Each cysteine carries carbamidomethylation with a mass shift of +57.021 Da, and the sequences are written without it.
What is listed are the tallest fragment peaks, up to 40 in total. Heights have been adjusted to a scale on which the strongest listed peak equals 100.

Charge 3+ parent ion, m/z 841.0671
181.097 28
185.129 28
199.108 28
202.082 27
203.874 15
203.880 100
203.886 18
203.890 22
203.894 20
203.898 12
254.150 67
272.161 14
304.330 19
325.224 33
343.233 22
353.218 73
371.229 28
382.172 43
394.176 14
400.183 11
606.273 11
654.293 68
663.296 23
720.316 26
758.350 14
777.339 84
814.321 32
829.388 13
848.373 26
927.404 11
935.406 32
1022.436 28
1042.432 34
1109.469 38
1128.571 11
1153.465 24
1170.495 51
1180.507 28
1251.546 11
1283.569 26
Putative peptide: LASVPTGGAVM(+15.99)AGAAAASSSAGGGGGSEEK (good, 90%)
PTMs: oxidation on M11 | Error: +1.3 ppm | Explained intensity: 52% | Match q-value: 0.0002 | Stretches of unproven order: L1-A2, P5-G13, G25-K30
Peak labels:
181.097 28 PT-H2O internal
185.129 28 b2
199.108 28 PT internal
202.082 27 GGS internal
203.874 15 none
203.880 100 none
203.886 18 none
203.890 22 none
203.894 20 none
203.898 12 none
254.150 67 b3-H2O
272.161 14 b3
304.330 19 none
325.224 33 none
343.233 22 a4
353.218 73 b4-H2O
371.229 28 b4
382.172 43 none
394.176 14 none
400.183 11 none
606.273 11 y6
654.293 68 none
663.296 23 y7
720.316 26 y8
758.350 14 none
777.339 84 y9
814.321 32 none
829.388 13 none
848.373 26 y10
927.404 11 none
935.406 32 y11
1022.436 28 y12
1042.432 34 none
1109.469 38 y13
1128.571 11 b13
1153.465 24 none
1170.495 51 none
1180.507 28 y14
1251.546 11 y15
1283.569 26 none

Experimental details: Digestion: trypsin. The data come from Q Exactive.